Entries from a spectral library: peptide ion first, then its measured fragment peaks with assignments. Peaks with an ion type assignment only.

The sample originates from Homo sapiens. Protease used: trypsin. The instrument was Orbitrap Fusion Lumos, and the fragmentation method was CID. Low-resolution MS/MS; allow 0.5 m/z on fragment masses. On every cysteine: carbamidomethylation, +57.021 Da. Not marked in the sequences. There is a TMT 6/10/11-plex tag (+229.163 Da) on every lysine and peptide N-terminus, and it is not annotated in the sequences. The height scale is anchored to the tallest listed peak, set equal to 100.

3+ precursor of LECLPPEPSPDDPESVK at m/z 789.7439
376.33/9 <y1>
377.22/1 <y1 13C>
394.88/4 <y5^2>
475.40/2 <y2>
558.56/22 <y8^2>
562.39/5 <y3>
563.42/2 <y3 13C>
632.42/1 <b3>
641.65/11 <y10-H2O^2>
650.72/100 <y10^2>
745.45/28 <b4>
746.46/15 <b4 13C>
781.40/10 <b12-H2O^2>
812.30/40 <y13^2>
987.97/9 <b16-H2O^2 or b16-NH3^2>
1068.66/34 <b7>
1115.63/3 <y8>
1116.59/2 <y8 13C>
1252.69/6 <b9>
1299.72/4 <y10>
Match confidence: 99%